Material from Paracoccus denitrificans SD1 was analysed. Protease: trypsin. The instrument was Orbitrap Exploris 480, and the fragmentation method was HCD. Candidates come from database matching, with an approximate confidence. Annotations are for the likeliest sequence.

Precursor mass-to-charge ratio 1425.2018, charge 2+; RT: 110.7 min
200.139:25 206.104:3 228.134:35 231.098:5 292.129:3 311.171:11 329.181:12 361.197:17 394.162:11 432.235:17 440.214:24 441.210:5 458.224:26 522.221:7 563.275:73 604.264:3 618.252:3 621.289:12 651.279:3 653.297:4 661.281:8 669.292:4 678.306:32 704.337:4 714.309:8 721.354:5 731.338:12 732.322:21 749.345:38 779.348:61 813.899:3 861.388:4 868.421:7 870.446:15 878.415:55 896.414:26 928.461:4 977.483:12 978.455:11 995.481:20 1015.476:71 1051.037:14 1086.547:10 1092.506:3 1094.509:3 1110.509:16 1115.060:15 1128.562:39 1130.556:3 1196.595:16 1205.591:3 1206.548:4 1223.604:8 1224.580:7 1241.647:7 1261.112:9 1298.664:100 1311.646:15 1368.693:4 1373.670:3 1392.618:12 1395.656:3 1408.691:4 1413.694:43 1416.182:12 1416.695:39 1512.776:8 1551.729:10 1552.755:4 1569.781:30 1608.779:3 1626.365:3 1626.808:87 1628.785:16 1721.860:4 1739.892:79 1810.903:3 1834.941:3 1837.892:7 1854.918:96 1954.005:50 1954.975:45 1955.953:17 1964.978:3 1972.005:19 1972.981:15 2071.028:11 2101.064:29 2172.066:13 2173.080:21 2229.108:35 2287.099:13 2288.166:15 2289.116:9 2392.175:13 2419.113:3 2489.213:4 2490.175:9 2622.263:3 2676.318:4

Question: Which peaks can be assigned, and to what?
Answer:
m/z 361.197: y2 +WR
m/z 432.235: y3 +A
m/z 563.275: y4 +M
m/z 779.348: y6 +TD
m/z 878.415: y7 +V
m/z 1015.476: y8 +H
m/z 1128.562: y9 +L
m/z 1241.647: y10 +L
m/z 1298.664: y11 +G
m/z 1413.694: y12 +D
m/z 1512.776: y13 +V
m/z 1569.781: y14 +G
m/z 1626.808: y15 +G
m/z 813.899: y15 2+
m/z 1739.892: y16 +L
m/z 870.446: y16 2+
m/z 1854.918: y17 +D
m/z 1954.005: y18 +V
m/z 977.483: y18 2+
m/z 2101.064: y19 +F
m/z 1051.037: y19 2+
m/z 2229.108: y21 +GA
m/z 1115.060: y21 2+
m/z 2392.175: y22 +Y
m/z 1196.595: y22 2+
m/z 1261.112: y23 2+ +E
m/z 2622.263: y24 +T
m/z 1311.646: y24 2+
m/z 228.134: b2 +NI
m/z 329.181: b3 +T
m/z 458.224: b4 +E
m/z 621.289: b5 +Y
m/z 678.306: b6 +G
m/z 749.345: b7 +A
m/z 896.414: b8 +F
m/z 995.481: b9 +V
m/z 1110.509: b10 +D
m/z 1223.604: b11 +L
m/z 1551.729: b15
m/z 1834.941: b18 +GLL
m/z 2071.028: b20 +HV
m/z 1086.547: b21 2+ +T
m/z 2287.099: b22 +D
m/z 2489.213: b24 +MA
m/z 861.388: y7-NH3
m/z 1552.755: y14-NH3
m/z 1837.892: y17-NH3
m/z 311.171: b3-H2O
m/z 440.214: b4-H2O
m/z 604.264: b5-NH3
m/z 661.281: b6-NH3
m/z 731.338: b7-H2O
m/z 732.322: b7-NH3
m/z 978.455: b9-NH3
m/z 1092.506: b10-H2O
m/z 1205.591: b11-H2O
m/z 1954.975: b19-NH3
m/z 200.139: a2
m/z 721.354: a7
m/z 868.421: a8
m/z 1416.182: parent-H2O 2+
m/z 1416.695: parent-NH3 2+
m/z 231.098: internal TE
m/z 292.129: internal YGA
m/z 394.162: internal TEY

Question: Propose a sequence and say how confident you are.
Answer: NITEYGAFVDLGGVDGLLHVTDMAWR
Assignment confidence: 99%
Other possibilities: none found